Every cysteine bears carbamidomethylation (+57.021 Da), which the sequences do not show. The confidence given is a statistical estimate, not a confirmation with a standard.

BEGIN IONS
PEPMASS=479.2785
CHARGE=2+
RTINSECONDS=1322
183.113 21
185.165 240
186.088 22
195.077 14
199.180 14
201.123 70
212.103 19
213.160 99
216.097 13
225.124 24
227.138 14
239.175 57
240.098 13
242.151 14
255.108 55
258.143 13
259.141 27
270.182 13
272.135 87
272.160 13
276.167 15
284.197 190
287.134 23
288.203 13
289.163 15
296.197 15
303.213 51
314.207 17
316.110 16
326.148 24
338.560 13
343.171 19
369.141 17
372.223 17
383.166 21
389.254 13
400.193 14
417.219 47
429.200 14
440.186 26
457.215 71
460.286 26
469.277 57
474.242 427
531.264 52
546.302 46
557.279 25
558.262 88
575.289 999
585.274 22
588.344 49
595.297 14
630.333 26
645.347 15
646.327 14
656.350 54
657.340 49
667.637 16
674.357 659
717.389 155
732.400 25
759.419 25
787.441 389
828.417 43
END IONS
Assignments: 289.163: y2, 417.219: y4, 474.242: y5, 575.289: y6, 674.357: y7, 787.441: y8, 284.197: b3, 272.135: y2-NH3, 343.171: y3-NH3, 400.193: y4-NH3, 457.215: y5-NH3, 557.279: y6-H2O, 558.262: y6-NH3, 656.350: y7-H2O, 183.113: int VT-H2O, 185.165: int VI-CO, 186.088: int AN, 201.123: int VT, 213.160: int VI, 216.097: int TGG, 258.143: int VTG, 287.134: int TGGA, 296.197: int IVT-H2O, 314.207: int IVT
Possible identities:
1. AVIVTGGANR, confident
PTMs: none; Monoisotopic mass: 956.5403 Da; Mass error: +2.2 ppm; Neutral mass: 956.542 Da; Order taken from the database: A1-V2, G7-A8, N9-R10

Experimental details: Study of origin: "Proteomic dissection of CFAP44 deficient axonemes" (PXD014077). Sample from Leishmania mexicana MHOM/GT/2001/U1103. Sample conditions: strain: MHOM/GT/2001/U1103 Cas9 T7; material: flagellar skeletons (axonemes) of promastigotes; genotype: parental (Cas9 T7); extract: detergent- and salt-insoluble flagellar skeleton fraction. Proteins were proteolysed with trypsin. Data were collected with HCD fragmentation on Q Exactive.